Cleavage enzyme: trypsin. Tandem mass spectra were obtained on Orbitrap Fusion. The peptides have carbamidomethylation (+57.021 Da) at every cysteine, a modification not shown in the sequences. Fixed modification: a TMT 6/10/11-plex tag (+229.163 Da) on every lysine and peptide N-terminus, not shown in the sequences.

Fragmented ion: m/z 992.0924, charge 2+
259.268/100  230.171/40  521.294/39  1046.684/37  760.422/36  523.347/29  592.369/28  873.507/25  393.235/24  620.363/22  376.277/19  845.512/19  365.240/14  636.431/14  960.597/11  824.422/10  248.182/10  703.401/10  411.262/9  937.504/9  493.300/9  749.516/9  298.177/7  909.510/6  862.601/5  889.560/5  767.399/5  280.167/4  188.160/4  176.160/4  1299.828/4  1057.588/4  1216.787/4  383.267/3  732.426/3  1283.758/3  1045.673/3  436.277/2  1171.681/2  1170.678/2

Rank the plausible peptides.
YQVM(ox)GIPSLLIFK (prob. 0.99)

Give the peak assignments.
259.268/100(unknown)  230.171/40(cleaved tag)  521.294/39(b2)  1046.684/37(y7)  760.422/36(b5-CH4SO)  523.347/29(y2)  592.369/28(a3)  873.507/25(b6-CH4SO)  393.235/24(b1)  620.363/22(b3)  376.277/19(y1)  845.512/19(unknown)  365.240/14(a1)  636.431/14(y3)  960.597/11(unknown)  824.422/10(b5)  248.182/10(unknown)  703.401/10(b4-CH4SO)  411.262/9(internal IPSL)  937.504/9(b6)  493.300/9(a2)  749.516/9(y4)  298.177/7(internal IPS)  909.510/6(a6)  862.601/5(y5)  889.560/5(unknown)  767.399/5(b4)  280.167/4(internal IPS-H2O)  188.160/4(unknown)  176.160/4(unknown)  1299.828/4(y10-CH4SO)  1057.588/4(b8-CH4SO)  1216.787/4(y9)  383.267/3(unknown)  732.426/3(unknown)  1283.758/3(b10-CH4SO)  1045.673/3(unknown)  436.277/2(unknown)  1171.681/2(b9-CH4SO iso1)  1170.678/2(b9-CH4SO)

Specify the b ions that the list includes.
b1, b2, b3, b4, b5 and b6.

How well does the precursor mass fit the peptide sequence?
The expected m/z is 992.0913, making the error +1.1 ppm.

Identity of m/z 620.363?
The signal at m/z 620.363 corresponds to b3, namely the first 3 residues (YQV), charge 1+.